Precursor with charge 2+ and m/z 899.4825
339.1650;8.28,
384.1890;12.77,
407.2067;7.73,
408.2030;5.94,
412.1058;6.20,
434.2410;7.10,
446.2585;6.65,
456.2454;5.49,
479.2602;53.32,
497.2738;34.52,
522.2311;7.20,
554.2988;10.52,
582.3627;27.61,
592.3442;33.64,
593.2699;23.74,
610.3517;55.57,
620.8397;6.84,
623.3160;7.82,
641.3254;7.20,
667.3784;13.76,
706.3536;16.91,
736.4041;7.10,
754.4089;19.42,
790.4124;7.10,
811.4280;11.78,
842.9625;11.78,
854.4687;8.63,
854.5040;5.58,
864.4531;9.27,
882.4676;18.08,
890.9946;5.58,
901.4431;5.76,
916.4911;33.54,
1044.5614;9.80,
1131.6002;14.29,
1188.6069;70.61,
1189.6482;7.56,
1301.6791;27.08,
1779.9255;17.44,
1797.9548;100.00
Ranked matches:
#1 GGPATLIGSGAPLLADTMR, 99%
PTMs: none
Elemental formula: C77H132N22O25S
Calculated monoisotopic mass: 1796.9455 Da
Mass error: +2.8 ppm
Share of listed intensity explained: 82%
Protein match: tRNA threonylcarbamoyl adenosine modification protein, YeaZ family (CCNA_00057, A0A0H3C4D9)
Residues: 149-167
Taxon: Caulobacter vibrioides
Stretches of unproven order: G1-T5, P12-L13, T17-R19
Ion assignments:
y3	407.2067
y4	522.2311
y5	593.2699
y6	706.3536
y8	916.4911
y10	1044.5614
y11	1131.6002
y12	1188.6069
y13	1301.6791
b5	384.1890
b6	497.2738
b7	610.3517
b8	667.3784
b9	754.4089
b10	811.4280
b11	882.4676
b6-H2O	479.2602
b7-H2O	592.3442
b9-H2O	736.4041
b11-H2O	864.4531
a7	582.3627
a11	854.4687
precursor	1797.9548

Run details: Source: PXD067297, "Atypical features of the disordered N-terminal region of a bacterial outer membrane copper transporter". The sample was obtained from Caulobacter vibrioides NA1000. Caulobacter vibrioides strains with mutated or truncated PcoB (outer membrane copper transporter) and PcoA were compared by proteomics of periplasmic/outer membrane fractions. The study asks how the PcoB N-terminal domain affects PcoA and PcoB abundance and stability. Experimental condition: strain: NA1000; medium: PYE. Peptides were generated by digestion with trypsin. The experiment used timsTOF Pro as its mass spectrometer.